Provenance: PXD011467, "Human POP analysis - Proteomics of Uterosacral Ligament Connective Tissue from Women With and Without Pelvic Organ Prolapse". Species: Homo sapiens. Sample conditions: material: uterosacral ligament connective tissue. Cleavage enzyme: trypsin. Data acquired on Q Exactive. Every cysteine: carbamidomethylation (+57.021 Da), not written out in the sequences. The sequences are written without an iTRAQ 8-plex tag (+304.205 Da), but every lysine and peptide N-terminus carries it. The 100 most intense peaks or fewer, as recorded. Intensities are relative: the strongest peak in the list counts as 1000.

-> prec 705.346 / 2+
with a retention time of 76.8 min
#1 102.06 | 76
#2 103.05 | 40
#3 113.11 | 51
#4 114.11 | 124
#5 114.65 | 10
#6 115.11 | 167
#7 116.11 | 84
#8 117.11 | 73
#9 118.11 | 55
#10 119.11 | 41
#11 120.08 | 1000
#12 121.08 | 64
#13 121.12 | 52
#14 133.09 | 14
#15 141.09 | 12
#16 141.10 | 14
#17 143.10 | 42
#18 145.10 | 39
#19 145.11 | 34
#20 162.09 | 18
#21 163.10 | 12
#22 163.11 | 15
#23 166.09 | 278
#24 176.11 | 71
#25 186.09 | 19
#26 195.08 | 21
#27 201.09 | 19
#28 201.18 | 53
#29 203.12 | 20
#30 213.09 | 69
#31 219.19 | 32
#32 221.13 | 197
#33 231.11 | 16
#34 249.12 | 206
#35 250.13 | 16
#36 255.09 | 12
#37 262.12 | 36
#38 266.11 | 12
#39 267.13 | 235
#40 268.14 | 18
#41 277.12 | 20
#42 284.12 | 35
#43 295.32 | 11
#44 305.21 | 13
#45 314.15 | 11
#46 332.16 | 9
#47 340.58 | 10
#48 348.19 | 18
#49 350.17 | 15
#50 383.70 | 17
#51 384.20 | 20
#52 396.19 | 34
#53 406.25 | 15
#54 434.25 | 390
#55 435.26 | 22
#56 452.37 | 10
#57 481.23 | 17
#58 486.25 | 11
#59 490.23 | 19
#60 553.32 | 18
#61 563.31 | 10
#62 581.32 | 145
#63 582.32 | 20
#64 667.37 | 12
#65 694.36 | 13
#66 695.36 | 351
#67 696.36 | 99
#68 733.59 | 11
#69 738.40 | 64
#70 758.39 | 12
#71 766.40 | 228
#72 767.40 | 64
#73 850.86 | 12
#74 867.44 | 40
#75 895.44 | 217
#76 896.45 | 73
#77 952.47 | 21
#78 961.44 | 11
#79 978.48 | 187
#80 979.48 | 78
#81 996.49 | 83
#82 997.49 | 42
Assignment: EFNAETFTF [confident]
Mods: only the fixed ones
Intensity explained: 63%
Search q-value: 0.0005
Protein: Albumin (ALB, P02768)
Cleavage: one end was not made by the enzyme
Explained peaks: 166.09 is y1 | 267.13 is y2 | 434.25 is b1 | 581.32 is b2 | 695.36 is b3 | 766.40 is b4 | 895.44 is b5 | 996.49 is b6 | 249.12 is y2-18 | 396.19 is y3-18 | 563.31 is b2-18 | 978.48 is b6-18 | 406.25 is a1 | 553.32 is a2 | 667.37 is a3 | 738.40 is a4 | 201.09 is AE internal | 262.12 is FN internal | 332.16 is TFT-18 internal | 350.17 is TFT internal | 102.06 is Imm-E | 113.11 is reporter | 114.11 is reporter | 115.11 is reporter | 116.11 is reporter | 117.11 is reporter | 118.11 is reporter | 119.11 is reporter | 121.12 is reporter | 250.13 is y2-18 isotope | 268.14 is y2 isotope | 435.26 is b1 isotope | 582.32 is b2 isotope | 696.36 is b3 isotope | 767.40 is b4 isotope | 896.45 is b5 isotope | 979.48 is b6-18 isotope | 997.49 is b6 isotope